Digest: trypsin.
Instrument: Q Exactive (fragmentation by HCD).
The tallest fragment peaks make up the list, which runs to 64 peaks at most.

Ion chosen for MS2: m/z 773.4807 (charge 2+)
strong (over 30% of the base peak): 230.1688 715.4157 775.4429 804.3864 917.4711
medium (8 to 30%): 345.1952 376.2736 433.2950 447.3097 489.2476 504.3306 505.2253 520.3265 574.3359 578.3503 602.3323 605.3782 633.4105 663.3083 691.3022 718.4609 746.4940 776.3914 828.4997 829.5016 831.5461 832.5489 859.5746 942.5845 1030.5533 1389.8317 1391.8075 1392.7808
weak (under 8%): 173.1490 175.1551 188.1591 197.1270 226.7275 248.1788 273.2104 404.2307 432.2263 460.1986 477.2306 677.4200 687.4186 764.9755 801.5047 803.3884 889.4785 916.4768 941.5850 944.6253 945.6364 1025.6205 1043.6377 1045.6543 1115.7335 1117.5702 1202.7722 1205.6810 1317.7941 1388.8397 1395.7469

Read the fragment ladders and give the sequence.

A precursor at m/z 773.4807 with charge 2+ means a neutral mass of 1544.947 Da.

y series | from C-terminus | start H2O + H+ (19.018):
y1 376.2736: +357.2558 = K(+229.16)
y2 433.2950: +57.0214 = G
y3 504.3306: +71.0356 = A
y4 605.3782: +101.0476 = T
y5 718.4609: +113.0827 = L/I
y6 831.5461: +113.0852 = L/I
y7 944.6253: +113.0792 = L/I
From the end of the y ladder to the whole peptide (MH+): 601.33 = possibly W + W, after taking off the terminal +229.16

b fragments, read from the N-terminus, starting with one proton (1.007):
b1 345.1952: +344.1879 = D with the terminal +229.16
b2 432.2263: +87.0311 = S
b3 489.2476: +57.0213 = G
b4 602.3323: +113.0847 = L/I
b5 715.4157: +113.0834 = L/I
b6 828.4997: +113.0840 = L/I
b7 941.5850: +113.0853 = L/I

For the matched peptide, [TMT6plex]-DSGLLILTAGK[TMT6plex], the calculated mass is 1544.954 Da. Telling L from I takes more than these masses.

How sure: almost certain
Assignments:
230.1688  intact tag
345.1952  b1
376.2736  y1
404.2307  a2
432.2263  b2
433.2950  y2
489.2476  b3
504.3306  y3
574.3359  a4
602.3323  b4
605.3782  y4
687.4186  a5
715.4157  b5
718.4609  y5
828.4997  b6
831.5461  y6
941.5850  b7
944.6253  y7